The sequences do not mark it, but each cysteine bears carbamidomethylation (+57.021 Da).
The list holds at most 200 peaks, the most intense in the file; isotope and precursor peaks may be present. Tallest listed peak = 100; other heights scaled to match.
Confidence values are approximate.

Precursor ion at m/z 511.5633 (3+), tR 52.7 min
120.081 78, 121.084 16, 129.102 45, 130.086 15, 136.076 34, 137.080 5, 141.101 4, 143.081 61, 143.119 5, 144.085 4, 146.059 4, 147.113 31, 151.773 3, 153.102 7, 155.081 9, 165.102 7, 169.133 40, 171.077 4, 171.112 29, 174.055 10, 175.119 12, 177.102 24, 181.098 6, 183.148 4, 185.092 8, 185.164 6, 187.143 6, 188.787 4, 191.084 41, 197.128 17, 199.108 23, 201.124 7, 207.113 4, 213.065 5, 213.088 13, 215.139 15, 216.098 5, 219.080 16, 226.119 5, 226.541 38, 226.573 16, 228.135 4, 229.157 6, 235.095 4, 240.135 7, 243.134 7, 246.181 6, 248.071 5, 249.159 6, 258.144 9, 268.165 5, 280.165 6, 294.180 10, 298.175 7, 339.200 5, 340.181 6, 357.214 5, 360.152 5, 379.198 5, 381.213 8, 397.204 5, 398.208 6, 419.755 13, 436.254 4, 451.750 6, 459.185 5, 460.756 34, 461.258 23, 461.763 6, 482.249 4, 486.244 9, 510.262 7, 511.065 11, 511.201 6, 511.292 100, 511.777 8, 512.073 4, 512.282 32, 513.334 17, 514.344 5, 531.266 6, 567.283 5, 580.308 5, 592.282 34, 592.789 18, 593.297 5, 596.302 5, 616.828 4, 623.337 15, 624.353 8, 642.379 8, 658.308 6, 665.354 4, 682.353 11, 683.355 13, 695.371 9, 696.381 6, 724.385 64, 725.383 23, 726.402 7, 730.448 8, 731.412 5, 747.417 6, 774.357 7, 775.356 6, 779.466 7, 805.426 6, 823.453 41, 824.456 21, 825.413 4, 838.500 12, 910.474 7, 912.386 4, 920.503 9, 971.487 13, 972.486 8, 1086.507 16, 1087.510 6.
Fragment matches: 147.113 -> y(1) +K, 567.283 -> y(4) +YQE, 695.371 -> y(5) +K, 971.487 -> y(7) +FE, 486.244 -> y(7)++, 1086.507 -> y(8) +D, 592.282 -> y(9)++ +P, 219.080 -> b(2) +SM, 129.102 -> y(1)-H2O, 130.086 -> y(1)-NH3, 258.144 -> y(2)-H2O, 191.084 -> a(2), 360.152 -> PDF internal, 120.081 -> imm F, 136.076 -> imm Y, 121.084 -> imm F M+1, 137.080 -> imm Y M+1, 592.789 -> y(9)++ M+1, 972.486 -> y(7) M+1, 1087.510 -> y(8) M+1
Match: SMMPDFEKYQEK - very strong
Modifications: none
Chemical formula: C67H101N15O22S2
Cleavages seen: 7 of 11
Measured neutral mass: 1531.668 Da
Residues the ladder does not order: S1-M2, F6-E7, Y9-E11
Likely also present: TPVTLESFK, charge 2, m/z 511.28; its peaks: 199.108 -> b(2), 294.180 -> y(2), 298.175 -> b(3), 381.213 -> y(3), 623.337 -> y(5), 724.385 -> y(6), 823.453 -> y(7), 920.503 -> y(8)

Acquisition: organism=Fervidobacterium pennivorans DSM 9078. The sample: strain: DSM 9078; genome: CP003260. Protease for the digest: trypsin. Note that the instrument was Orbitrap Exploris 480.